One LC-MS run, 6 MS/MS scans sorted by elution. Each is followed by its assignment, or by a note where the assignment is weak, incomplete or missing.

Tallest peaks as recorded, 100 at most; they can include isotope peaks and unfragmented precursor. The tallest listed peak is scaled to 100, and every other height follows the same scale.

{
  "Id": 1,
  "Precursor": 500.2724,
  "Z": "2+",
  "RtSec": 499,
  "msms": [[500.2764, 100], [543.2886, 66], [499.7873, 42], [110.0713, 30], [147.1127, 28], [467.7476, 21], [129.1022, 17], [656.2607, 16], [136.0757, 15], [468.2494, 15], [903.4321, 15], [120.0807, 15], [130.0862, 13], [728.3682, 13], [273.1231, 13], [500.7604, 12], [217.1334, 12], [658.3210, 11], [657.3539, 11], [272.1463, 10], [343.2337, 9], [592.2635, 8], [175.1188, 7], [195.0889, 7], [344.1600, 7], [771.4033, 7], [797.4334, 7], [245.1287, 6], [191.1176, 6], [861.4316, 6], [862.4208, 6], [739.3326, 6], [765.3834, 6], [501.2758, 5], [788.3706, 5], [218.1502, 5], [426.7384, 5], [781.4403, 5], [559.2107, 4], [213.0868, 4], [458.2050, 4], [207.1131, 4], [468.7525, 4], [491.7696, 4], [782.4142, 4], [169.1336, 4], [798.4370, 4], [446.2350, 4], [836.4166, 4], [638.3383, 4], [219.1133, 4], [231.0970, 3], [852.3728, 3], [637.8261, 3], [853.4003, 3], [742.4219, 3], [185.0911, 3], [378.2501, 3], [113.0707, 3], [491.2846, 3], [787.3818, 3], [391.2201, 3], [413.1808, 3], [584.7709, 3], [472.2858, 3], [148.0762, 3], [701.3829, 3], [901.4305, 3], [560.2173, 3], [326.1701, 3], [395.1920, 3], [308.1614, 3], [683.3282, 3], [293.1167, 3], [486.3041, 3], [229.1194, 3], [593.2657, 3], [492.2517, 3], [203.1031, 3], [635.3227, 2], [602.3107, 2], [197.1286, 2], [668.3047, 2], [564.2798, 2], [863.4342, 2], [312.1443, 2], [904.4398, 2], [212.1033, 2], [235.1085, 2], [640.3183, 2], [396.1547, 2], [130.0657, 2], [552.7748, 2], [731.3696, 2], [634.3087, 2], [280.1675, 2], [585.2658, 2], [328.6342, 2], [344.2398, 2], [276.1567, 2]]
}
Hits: {"FANNHVVAK": "90%"}
Molecular formula: C45H70N14O12
Calculated mass: 998.5298 Da
Order not fixed by the main ion series: N3-V6
Explained peaks: imm(H) = 110.0713; imm(F) = 120.0807; y1-18 = 129.1022; y1-17 = 130.0862; y1 = 147.1127; a2 = 191.1176; y2 = 218.1502; b2 = 219.1133; y7^2 = 391.2201; y8^2 = 426.7384; precursor^2 = 500.2764; b6 = 683.3282; y7 = 781.4403

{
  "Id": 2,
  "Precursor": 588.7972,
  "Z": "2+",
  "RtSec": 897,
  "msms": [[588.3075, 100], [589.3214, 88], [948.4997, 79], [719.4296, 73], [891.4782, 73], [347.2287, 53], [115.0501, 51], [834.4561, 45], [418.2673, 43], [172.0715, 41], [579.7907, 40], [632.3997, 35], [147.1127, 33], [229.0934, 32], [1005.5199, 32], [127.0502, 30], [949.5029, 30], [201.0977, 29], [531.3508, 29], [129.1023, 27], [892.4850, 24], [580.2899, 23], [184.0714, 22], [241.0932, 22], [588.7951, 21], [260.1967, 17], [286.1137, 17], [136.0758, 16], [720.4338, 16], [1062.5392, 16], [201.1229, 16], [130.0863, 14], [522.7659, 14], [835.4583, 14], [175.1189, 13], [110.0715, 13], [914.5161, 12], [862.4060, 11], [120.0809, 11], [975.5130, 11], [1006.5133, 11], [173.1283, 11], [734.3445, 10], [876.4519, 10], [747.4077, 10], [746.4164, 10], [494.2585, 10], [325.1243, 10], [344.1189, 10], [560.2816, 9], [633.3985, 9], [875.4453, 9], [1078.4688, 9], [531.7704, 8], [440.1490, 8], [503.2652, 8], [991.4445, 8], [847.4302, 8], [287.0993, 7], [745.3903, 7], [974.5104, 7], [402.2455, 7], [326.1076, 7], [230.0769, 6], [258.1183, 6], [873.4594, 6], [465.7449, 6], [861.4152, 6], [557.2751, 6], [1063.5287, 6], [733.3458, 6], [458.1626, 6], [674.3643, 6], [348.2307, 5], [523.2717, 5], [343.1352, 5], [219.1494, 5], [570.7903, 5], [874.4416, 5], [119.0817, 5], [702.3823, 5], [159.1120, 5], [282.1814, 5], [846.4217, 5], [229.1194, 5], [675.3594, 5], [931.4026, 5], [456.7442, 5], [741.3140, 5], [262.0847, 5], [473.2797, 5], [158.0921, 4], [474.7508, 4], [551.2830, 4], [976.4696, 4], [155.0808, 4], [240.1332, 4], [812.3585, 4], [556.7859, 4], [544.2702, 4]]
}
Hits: {"GGGGGGDSTLASLK": "99%"}
Molecular formula: C47H81N15O20
Calculated mass: 1175.5782 Da
Order not fixed by the main ion series: none
Explained peaks: b2 = 115.0501; y1-18 = 129.1023; y1-17 = 130.0863; y1 = 147.1127; b3 = 172.0715; internal SL-28 = 173.1283; a4 = 201.0977; internal SL = 201.1229; b4 = 229.0934; internal GGD = 230.0769; a5 = 258.1183; y2 = 260.1967; b5 = 286.1137; internal GGGD = 287.0993; b6-18 = 325.1243; b6 = 343.1352; y3 = 347.2287; y3 M+1 = 348.2307; y4 = 418.2673; b7-18 = 440.1490; b7 = 458.1626; y10-18^2 = 465.7449; y10^2 = 474.7508; y11-18^2 = 494.2585; y11^2 = 503.2652; y12-18^2 = 522.7659; y12-18^2 M+1 = 523.2717; y5 = 531.3508; y12^2 = 531.7704; y13-18^2 = 551.2830; y13^2 = 560.2816; precursor-18^2 = 579.7907; precursor-18^2 M+1 = 580.2899; precursor^2 = 588.7951; y6 = 632.3997; y6 M+1 = 633.3985; y7 = 719.4296; y7 M+1 = 720.4338; b10-18 = 741.3140; b11-18 = 812.3585; y8 = 834.4561; y8 M+1 = 835.4583; y9-18 = 873.4594; y9 = 891.4782; y9 M+1 = 892.4850; y10 = 948.4997; y10 M+1 = 949.5029; y11 = 1005.5199; y12 = 1062.5392

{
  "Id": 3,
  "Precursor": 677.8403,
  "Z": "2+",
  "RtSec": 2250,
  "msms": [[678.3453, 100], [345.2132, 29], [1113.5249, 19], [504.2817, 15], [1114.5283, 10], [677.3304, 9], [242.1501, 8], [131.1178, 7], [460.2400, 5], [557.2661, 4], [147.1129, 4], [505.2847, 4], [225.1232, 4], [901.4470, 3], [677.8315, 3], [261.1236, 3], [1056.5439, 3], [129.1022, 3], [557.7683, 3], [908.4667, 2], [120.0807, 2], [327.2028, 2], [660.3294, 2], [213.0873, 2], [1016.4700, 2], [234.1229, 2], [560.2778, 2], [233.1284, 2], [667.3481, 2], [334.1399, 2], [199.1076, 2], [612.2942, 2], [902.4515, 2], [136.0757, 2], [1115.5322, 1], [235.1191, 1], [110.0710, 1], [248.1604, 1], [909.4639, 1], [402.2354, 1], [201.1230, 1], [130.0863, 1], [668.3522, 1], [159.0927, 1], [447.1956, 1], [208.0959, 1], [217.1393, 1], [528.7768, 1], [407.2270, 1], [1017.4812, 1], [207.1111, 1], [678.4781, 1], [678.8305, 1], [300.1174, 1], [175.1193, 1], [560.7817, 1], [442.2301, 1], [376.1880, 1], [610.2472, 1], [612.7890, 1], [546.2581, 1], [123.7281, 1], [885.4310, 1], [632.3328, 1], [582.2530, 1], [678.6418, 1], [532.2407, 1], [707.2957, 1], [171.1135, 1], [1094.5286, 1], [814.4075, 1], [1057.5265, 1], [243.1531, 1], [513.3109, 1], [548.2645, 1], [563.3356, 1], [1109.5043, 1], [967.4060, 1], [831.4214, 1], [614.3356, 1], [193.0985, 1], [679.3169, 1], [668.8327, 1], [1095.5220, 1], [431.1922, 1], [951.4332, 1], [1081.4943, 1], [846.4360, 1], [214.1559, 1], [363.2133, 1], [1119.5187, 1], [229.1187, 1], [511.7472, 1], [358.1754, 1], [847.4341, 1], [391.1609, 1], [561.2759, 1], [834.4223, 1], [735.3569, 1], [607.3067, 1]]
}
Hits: {"IQPDSFYPPYK": "99%"}
Molecular formula: C66H91N13O18
Calculated mass: 1353.6605 Da
Order not fixed by the main ion series: I1-Q2, P9-Y10
Explained peaks: imm(F) = 120.0807; y1-18 = 129.1022; y1-17 = 130.0863; imm(Y) = 136.0757; y1 = 147.1129; a2 = 214.1559; b2-17 = 225.1232; b2 = 242.1501; b2 M+1 = 243.1531; internal PDS = 300.1174; internal YPP = 358.1754; y3 = 407.2270; y4 = 504.2817; y4 M+1 = 505.2847; y9-18^2 = 548.2645; y9^2 = 557.2661; y9^2 M+1 = 557.7683; internal PDSFY = 610.2472; y10-18^2 = 612.2942; y5 = 667.3481; y5 M+1 = 668.3522; precursor-18^2 = 668.8327; y6 = 814.4075; y7 = 901.4470; y7 M+1 = 902.4515; y8 = 1016.4700; y8 M+1 = 1017.4812; y9 = 1113.5249; y9 M+1 = 1114.5283; y9 M+2 = 1115.5322

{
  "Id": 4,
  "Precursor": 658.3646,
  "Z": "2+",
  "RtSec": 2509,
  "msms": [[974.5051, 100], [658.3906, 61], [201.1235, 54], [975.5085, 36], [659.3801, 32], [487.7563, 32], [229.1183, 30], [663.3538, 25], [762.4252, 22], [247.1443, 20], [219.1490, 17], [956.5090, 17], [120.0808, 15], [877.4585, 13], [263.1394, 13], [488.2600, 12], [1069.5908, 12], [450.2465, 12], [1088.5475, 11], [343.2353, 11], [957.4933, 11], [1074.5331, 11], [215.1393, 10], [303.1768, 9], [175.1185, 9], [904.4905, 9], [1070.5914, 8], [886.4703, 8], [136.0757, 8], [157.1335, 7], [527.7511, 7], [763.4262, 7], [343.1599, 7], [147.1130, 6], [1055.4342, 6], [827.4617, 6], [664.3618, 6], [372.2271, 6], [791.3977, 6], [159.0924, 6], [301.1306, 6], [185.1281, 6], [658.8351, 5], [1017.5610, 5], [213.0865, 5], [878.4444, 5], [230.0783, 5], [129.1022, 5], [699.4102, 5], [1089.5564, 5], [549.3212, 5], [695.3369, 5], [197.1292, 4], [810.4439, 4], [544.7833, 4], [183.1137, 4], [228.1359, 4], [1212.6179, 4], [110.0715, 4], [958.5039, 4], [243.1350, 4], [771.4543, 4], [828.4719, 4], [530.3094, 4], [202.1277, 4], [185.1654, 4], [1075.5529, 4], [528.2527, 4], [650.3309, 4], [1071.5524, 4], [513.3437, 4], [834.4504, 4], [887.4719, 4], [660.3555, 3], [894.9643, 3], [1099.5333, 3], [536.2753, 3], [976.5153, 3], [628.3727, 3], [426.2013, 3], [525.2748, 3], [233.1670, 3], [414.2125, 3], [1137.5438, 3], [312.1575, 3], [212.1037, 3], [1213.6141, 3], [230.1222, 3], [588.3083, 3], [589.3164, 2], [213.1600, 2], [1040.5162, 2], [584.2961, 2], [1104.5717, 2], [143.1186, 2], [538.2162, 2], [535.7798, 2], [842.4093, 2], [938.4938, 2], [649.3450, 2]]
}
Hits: {"VFIEQADGLPVK": "99%"}
Molecular formula: C61H98N14O18
Calculated mass: 1314.7184 Da
Source protein: Extended synaptotagmin-1-like (esyt1b, A0A8D3CCH3)
Species: Scophthalmus maximus
Order not fixed by the main ion series: V1-F2, G8-L9, P10-V11
Explained peaks: imm(F) = 120.0808; y1-18 = 129.1022; y1 = 147.1130; a2 = 219.1490; b2 = 247.1443; y3 = 343.2353; y5 = 513.3437; y6 = 628.3727; y7 = 699.4102; y8-17 = 810.4439; y8 = 827.4617; y8 M+1 = 828.4719; b8-18 = 842.4093; y9-18 = 938.4938; y9 = 956.5090; y10 = 1069.5908; y10 M+1 = 1070.5914

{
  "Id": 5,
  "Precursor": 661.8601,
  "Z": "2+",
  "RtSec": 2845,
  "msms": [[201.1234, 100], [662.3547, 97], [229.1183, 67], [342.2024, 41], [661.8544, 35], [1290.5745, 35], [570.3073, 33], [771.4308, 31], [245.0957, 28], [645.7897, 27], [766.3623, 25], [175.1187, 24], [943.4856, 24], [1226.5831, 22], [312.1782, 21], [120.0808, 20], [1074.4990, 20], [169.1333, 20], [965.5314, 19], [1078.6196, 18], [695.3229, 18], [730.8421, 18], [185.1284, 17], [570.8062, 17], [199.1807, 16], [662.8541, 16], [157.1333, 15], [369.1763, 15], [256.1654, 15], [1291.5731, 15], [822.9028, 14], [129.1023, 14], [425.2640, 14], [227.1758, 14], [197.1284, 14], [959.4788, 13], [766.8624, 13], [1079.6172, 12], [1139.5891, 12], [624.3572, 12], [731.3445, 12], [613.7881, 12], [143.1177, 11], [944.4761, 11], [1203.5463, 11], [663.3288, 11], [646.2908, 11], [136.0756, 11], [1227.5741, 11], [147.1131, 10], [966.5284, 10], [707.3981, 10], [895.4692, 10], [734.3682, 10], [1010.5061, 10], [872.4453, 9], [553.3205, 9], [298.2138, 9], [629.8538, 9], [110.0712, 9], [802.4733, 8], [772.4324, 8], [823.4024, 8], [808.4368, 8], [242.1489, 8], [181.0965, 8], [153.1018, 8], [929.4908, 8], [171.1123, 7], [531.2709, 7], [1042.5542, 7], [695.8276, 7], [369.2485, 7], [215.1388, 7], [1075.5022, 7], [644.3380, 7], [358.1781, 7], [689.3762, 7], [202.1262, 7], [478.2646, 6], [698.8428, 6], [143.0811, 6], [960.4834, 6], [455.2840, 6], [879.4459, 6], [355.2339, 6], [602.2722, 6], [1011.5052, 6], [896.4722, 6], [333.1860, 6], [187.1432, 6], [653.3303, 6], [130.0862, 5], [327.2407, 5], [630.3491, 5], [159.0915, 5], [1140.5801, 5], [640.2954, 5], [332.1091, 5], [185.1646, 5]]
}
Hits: {"PM(ox)IYLVNLSEK": "80%"}
Explained peaks: y1-18 = 129.1023; y1-17 = 130.0862; imm(Y) = 136.0756; y1 = 147.1131; b2-64 = 181.0965; b2 = 245.0957; b3 = 358.1781; precursor-64^2 = 629.8538; precursor^2 = 661.8544; y6 = 689.3762; y7 = 802.4733; b8-17 = 943.4856; y8 = 965.5314; y8 M+1 = 966.5284; y9 = 1078.6196; y9 M+1 = 1079.6172

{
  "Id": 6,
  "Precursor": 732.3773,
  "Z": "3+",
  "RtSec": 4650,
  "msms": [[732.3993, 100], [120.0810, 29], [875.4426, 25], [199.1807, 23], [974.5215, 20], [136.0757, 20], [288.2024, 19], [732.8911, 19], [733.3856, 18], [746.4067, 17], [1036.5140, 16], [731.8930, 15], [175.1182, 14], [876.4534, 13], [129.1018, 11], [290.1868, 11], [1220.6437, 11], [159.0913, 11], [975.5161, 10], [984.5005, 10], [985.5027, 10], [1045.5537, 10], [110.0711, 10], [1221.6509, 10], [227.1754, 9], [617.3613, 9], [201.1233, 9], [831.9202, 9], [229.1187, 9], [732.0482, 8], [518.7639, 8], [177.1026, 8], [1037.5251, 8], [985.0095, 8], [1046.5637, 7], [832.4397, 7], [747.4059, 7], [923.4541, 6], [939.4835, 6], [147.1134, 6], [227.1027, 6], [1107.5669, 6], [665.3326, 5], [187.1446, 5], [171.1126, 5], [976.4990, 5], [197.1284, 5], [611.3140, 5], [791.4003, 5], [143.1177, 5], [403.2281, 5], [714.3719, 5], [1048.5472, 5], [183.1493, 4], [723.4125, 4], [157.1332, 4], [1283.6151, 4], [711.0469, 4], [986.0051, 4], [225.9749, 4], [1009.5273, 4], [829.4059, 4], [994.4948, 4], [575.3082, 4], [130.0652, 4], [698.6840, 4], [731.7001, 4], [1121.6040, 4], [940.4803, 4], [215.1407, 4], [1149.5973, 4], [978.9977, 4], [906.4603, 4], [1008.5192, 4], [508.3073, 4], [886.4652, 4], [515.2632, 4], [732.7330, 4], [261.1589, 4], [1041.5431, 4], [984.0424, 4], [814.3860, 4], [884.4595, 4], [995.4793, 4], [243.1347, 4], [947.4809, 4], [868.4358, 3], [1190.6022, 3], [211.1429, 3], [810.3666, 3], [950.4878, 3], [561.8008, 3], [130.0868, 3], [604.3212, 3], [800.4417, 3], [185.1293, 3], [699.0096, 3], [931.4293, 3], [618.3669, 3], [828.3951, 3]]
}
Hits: {"IIEVSHWGNIAVEETIDLR at M+1": "90%"}
Molecular formula: C98H156N26O31
Calculated mass: 2193.1430 Da
Order not fixed by the main ion series: E3-N9, T15-I16
Explained peaks: imm(H) = 110.0711; imm(W) = 159.0913; y1 = 175.1182; a2 = 199.1807; b2 = 227.1754; y2 = 288.2024; y3 = 403.2281; b9^2 = 518.7639; b10^2 = 575.3082; y5 = 617.3613; y5 M+1 = 618.3669; y6 = 746.4067; y6 M+1 = 747.4059; y7 = 875.4426; y7 M+1 = 876.4534; y8 = 974.5215; y17^2 = 984.5005; y17^2 M+1 = 985.0095; y17^2 M+2 = 985.5027; y17^2 M+3 = 986.0051; a9 = 1008.5192; a9 M+1 = 1009.5273; b9 = 1036.5140; b9 M+1 = 1037.5251; y9 = 1045.5537; y9 M+1 = 1046.5637; a10 = 1121.6040; b10 = 1149.5973; b11 = 1220.6437; b11 M+1 = 1221.6509

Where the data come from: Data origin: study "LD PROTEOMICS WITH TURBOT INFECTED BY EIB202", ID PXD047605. The sample analysed here came from Scophthalmus maximus. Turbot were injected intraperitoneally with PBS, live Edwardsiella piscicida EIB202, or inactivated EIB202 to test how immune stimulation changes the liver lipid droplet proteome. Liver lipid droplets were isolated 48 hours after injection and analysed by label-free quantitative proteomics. Liver homogenised in sucrose buffer, lipid droplets purified by ultracentrifugation and washing, proteins extracted; 4D label-free LC-MS/MS on Q Exactive HF. Sample details: material: liver lipid droplets; time: 48 hours post-injection; treatment: PBS injection (control). Digestion: trypsin. MS/MS on Q Exactive HF, fragmentation by HCD.